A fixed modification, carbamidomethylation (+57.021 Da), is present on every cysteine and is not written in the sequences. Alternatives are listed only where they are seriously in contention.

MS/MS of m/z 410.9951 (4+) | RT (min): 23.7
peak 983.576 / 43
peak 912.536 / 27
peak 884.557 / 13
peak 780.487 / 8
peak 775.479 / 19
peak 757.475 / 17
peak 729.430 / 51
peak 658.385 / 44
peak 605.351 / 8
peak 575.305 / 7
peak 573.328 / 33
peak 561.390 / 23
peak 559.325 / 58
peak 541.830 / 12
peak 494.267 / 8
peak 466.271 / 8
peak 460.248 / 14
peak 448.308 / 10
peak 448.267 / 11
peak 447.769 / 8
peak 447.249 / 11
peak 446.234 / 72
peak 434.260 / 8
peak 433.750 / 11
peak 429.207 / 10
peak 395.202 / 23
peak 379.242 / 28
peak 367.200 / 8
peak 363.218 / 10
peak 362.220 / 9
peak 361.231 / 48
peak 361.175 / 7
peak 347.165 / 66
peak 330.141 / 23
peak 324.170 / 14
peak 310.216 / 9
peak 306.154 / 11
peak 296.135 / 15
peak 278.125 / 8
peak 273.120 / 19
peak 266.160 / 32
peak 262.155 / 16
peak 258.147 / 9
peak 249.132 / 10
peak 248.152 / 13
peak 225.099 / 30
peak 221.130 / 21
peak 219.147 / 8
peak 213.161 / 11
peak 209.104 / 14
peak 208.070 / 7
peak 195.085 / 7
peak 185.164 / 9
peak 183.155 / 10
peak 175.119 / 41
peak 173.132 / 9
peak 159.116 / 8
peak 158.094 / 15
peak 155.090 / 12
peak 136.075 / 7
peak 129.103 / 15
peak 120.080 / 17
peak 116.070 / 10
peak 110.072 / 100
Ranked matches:
1) HKIPIVSHAVLVGDR, confident
Molecular formula: C74H125N23O19 | Theoretical neutral mass: 1639.9522 Da | Bonds covered: 9 of 14 | From protein: Long-chain-fatty-acid--CoA ligase ACSBG2 (ACSBG2, G1SYQ7) | Residues: 555-569 | Precursor neutral mass: 1639.951 Da | Residues whose order the peaks leave open: H1-K2, P4-S7, G13-D14
Identified fragments:
110.07  immonium H
158.09  y1-NH3
175.12  y1
185.16  internal IV-CO
209.10  internal HA
213.16  internal IV
225.10  internal SH
248.15  b2-H2O
249.13  b2-NH3
266.16  b2
273.12  y2-NH3
278.13  internal SHA-H2O
296.14  internal SHA
330.14  y3-NH3
347.17  y3
361.23  b3-H2O
362.22  b3-NH3
379.24  b3
395.20  internal VSHA
429.21  y4-NH3
433.75  y8^2
446.23  y4
447.77  b8-H2O^2
448.27  b8-NH3^2
541.83  b10^2
559.33  y5
658.39  y6
729.43  y7
757.48  b7-H2O
775.48  b7
912.54  b8
983.58  b9

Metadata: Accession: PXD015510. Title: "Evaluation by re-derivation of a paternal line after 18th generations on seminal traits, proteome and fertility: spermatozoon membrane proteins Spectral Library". The sample comes from Oryctolagus cuniculus cuniculus. Sample conditions: strain: paternal line R; material: spermatozoa. Enzymatic digestion was performed using trypsin. Spectrometer: TripleTOF 5600.